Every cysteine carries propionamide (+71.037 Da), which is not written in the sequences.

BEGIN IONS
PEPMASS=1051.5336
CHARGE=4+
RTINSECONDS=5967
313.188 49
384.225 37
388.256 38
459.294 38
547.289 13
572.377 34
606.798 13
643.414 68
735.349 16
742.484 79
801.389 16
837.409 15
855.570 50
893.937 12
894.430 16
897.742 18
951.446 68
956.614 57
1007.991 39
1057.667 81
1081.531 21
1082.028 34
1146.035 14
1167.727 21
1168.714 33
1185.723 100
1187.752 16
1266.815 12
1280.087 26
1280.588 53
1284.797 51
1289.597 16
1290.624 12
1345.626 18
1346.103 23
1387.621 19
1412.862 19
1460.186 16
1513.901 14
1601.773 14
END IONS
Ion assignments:
* 388.256 = y4
* 459.294 = y5 +A
* 572.377 = y6 +L
* 643.414 = y7 +A
* 742.484 = y8 +V
* 855.570 = y9 +L
* 956.614 = y10 +T
* 1057.667 = y11 +T
* 1185.723 = y12 +Q
* 1284.797 = y13 +V
* 1412.862 = y14 +Q
* 1513.901 = y15 +T
* 313.188 = b3 +AIQ
* 384.225 = b4 +A
* 547.289 = b5 +Y
* 735.349 = b7 +GM
* 606.798 = b11²⁺
* 1601.773 = b14 +IFE
* 801.389 = b14²⁺
* 893.937 = b16²⁺ +AN
* 951.446 = b17²⁺ +D
* 1007.991 = b18²⁺ +L
* 1081.531 = b19²⁺ +F
* 1146.035 = b20²⁺ +E
* 1280.087 = b23²⁺ +NGN[Ammonia-loss]
* 1387.621 = b25-NH3²⁺
* 1082.028 = b19²⁺ M+1
* 1280.588 = b23²⁺ M+1
Sequence: AIQAYGMKPHDIFEANDLFENGN[Ammonia-loss]MTQVQTTLVALAGLAK (doubtful) or AIQAYGMKPHDIFEANDLFEN[Ammonia-loss]GNMTQVQTTLVALAGLAK (doubtful)

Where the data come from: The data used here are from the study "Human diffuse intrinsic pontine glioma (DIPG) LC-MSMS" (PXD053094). The analysed material came from Homo sapiens. The sample: material: anti-Flag immunoprecipitate from whole-cell lysate; extract: Flag affinity pull-down, SDS-PAGE gel bands. Protein cleavage by trypsin. Precursors were fragmented using HCD; instrument: Q Exactive HF.